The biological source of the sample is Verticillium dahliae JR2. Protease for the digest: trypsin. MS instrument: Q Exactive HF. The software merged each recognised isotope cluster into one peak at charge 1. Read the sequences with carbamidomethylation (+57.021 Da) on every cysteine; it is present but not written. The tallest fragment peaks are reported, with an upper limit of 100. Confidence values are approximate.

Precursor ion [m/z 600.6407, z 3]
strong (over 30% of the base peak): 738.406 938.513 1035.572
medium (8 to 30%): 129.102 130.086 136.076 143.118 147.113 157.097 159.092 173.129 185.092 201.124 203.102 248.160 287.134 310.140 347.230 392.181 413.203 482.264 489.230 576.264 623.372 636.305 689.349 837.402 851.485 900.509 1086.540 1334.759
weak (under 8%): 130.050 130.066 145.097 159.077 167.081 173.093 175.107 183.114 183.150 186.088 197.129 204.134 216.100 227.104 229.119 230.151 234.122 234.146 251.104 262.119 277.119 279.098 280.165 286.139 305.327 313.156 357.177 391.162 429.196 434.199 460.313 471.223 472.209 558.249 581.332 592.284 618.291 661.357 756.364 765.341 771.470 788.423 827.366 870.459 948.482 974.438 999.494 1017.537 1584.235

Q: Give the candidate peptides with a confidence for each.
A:
1) TTTANFEPSLDYIVTK | 0.99

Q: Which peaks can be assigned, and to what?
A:
mz,ion
147.113,y1
248.160,y2
347.230,y3
460.313,y4
623.372,y5
738.406,y6
851.485,y7
938.513,y8
1035.572,y9
203.102,b2
489.230,b5
636.305,b6
765.341,b7
129.102,y1-H2O
130.086,y1-NH3
230.151,y2-H2O
185.092,b2-H2O
286.139,b3-H2O
357.177,b4-H2O
471.223,b5-H2O
472.209,b5-NH3
618.291,b6-H2O
175.107,a2
145.097,internal TA-CO
173.093,internal TA
173.129,internal SL-CO
183.114,internal SL-H2O
186.088,internal AN
201.124,internal SL
227.104,internal EP
229.119,internal LD
234.122,internal NF-CO
251.104,internal DY-CO
262.119,internal NF
277.119,internal FE
279.098,internal DY
287.134,internal TAN
391.162,internal NFE
392.181,internal LDY
413.203,internal PSLD
576.264,internal PSLDY
689.349,internal PSLDYI
136.076,Imm-Y

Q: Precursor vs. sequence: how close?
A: Calculated m/z: 600.6402; error: +0.8 ppm.

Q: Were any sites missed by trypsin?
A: Count: 0.

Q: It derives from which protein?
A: Carbamoyl phosphate synthase arginine-specific large chain, mitochondrial (BJF96_g2060, A0AA45APW2), residues 423 to 438; the same sequence is also encoded elsewhere (other genes: 1).